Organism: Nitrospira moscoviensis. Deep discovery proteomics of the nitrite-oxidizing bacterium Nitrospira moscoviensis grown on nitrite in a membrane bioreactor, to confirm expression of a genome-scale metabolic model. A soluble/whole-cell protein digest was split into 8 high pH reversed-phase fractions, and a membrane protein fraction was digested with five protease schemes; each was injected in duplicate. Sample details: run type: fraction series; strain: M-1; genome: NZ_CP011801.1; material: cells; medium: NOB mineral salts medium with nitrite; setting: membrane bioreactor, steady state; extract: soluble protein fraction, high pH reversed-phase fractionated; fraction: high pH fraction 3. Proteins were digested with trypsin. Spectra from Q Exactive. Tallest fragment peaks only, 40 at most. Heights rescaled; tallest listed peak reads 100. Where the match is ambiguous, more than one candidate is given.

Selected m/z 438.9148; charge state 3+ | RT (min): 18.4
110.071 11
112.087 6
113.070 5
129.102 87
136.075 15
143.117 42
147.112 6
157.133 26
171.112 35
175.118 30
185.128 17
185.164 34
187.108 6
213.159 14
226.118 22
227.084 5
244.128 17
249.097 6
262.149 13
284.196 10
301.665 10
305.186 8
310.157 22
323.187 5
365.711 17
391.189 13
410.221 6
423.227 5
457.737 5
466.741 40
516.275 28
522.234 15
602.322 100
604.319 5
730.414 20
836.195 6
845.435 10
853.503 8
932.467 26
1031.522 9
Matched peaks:
m/z 175.118: y1 +R
m/z 602.322: y5
m/z 301.665: y5++
m/z 730.414: y6 +K
m/z 365.711: y6++
m/z 845.435: y7 +D
m/z 423.227: y7++
m/z 932.467: y8 +S
m/z 466.741: y8++
m/z 516.275: y9++ +V
m/z 171.112: b2 +VA
m/z 284.196: b3 +I
m/z 457.737: y8-H2O++
m/z 143.117: a2
m/z 157.133: AI-CO internal
m/z 185.128: AI internal
m/z 185.164: IV-CO internal
m/z 187.108: VS internal
m/z 213.159: IV internal
m/z 226.118: PQ internal
m/z 244.128: DK internal
m/z 112.087: imm R-NH3
Potential peptides:
  VAIVSDKPQTTR, near certain, 99%
Mods: none
Formula: C56H99N17O19
Matched intensity: 68%
Protein: GTPase Era (era, A0A0K2GFT4)
Observed mass: 1313.723 Da
Residues the ladder does not order: V1-A2, P8-T11